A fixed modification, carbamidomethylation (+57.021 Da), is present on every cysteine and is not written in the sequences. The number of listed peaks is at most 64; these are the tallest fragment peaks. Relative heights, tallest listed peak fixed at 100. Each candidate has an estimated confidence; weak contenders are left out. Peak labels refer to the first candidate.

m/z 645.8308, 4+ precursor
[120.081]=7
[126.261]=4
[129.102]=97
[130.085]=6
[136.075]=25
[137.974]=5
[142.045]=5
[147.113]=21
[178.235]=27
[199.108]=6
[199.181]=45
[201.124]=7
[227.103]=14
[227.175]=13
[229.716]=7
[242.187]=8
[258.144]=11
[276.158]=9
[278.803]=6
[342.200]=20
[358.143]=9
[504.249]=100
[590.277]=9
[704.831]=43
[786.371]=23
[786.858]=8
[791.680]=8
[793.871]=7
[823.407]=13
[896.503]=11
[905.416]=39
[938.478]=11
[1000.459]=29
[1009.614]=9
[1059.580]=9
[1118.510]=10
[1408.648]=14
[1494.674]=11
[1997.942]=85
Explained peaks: {"147.113": "y1", "276.158": "y2", "504.249": "y4", "1408.648": "y13", "704.831": "y13++", "786.371": "y14++", "1997.942": "y18", "227.175": "b2", "342.200": "b3", "896.503": "b8", "129.102": "y1-H2O", "130.085": "y1-NH3", "258.144": "y2-H2O", "199.181": "a2", "242.187": "int LK", "358.143": "int PME", "136.075": "Y immonium"}
Call: ILDLKPDTIYPGHGNVVEDPMEK
Conf.: 0.90
Elemental formula: C115H182N28O37S | Calculated mass: 2579.2941 Da | Mass error: -0.0 ppm | Explained intensity: 68% | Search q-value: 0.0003 | From protein: Beta-lactamase-like protein 2 homolog (LOC113501039, A0A7E5WBM1) | Position in protein: 185-207 | Organism: Trichoplusia ni | Order not shown by the fragments: L4-K5, P6-T8, P11-D19, P20-M21

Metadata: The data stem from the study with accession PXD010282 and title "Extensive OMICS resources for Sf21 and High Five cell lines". Species listed for the study: Spodoptera frugiperda and Trichoplusia ni. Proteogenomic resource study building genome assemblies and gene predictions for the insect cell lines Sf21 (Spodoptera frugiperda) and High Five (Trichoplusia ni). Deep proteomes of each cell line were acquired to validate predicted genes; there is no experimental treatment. Recorded for this sample: strain: High Five; material: cells; extract: tryptic peptides, high pH reversed-phase prefractionated; method: MaxQuant Andromeda peak list, HCD FTMS. enzyme=trypsin. The peak lists were processed by MaxQuant, which moves fragments of known charge to their 1+ m/z.